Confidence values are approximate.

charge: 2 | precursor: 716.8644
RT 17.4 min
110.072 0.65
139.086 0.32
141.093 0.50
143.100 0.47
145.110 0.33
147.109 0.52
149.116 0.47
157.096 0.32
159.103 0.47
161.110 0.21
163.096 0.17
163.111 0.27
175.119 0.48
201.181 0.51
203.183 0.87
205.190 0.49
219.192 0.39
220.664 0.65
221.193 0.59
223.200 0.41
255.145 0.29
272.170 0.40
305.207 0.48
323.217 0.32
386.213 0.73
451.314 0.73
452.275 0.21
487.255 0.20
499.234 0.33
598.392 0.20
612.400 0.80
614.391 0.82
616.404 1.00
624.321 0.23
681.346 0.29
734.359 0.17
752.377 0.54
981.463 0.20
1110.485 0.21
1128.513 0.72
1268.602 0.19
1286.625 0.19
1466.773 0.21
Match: (+304.21)-FNDQHTNPR (very strong, 99%)
Modifications: an iTRAQ 8-plex tag on the N-terminus
Molecular formula: C54[13C]7H93N20[15N]O19
Cleavages seen: 7 of 8
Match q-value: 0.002
Protein: Peritrophin-44-like protein (C7M84_008578, A0A423T995)
Species: Penaeus vannamei
Order taken from the database: N2-D3
Identified fragments:
110.072 H immonium
175.119 y1
255.145 y2-NH3
272.170 y2
386.213 y3
452.275 b1
487.255 y4
624.321 y5
681.346 b3
734.359 y6-H2O
752.377 y6
981.463 y8

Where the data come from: Organism: Penaeus vannamei. Sample conditions: material: hepatopancreas; treatment: white spot syndrome virus infection; time: 12 h post infection. Digest: trypsin. Instrument of acquisition: Q Exactive HF.